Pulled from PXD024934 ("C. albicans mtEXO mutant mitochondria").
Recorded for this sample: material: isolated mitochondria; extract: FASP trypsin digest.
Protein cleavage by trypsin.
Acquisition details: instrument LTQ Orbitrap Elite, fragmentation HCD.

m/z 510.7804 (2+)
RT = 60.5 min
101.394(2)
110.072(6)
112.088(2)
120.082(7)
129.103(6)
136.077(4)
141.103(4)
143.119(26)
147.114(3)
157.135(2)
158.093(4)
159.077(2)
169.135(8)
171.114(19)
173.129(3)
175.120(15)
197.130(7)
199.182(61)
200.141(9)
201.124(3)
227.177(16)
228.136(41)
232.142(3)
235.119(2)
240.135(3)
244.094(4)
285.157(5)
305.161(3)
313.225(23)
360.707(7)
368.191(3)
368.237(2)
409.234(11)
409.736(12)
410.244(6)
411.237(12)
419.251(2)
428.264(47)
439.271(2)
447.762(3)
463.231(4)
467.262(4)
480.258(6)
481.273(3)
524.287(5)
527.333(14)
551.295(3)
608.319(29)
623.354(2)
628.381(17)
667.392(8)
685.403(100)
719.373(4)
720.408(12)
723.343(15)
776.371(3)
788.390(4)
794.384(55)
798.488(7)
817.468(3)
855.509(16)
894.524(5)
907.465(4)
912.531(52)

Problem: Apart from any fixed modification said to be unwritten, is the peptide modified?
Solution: None.

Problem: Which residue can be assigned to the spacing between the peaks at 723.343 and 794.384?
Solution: The difference is 71.041, which corresponds to alanine (A), residue mass 71.037.

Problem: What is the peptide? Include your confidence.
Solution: LIADGAASFR, probability 0.99

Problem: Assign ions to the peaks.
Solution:
199.182  a2
794.384  y8
608.319  y6
227.177  b2
175.120  y1
723.343  y7
120.082  Imm-F
480.258  y4
463.231  y4-NH3
244.094  int ADG
907.465  y9
158.093  y1-NH3
305.161  y2-NH3
776.371  y8-H2O
551.295  y5
112.088  Imm-R-NH3

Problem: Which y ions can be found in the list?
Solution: y1, y4, y5, y6, y7, y8 and y9.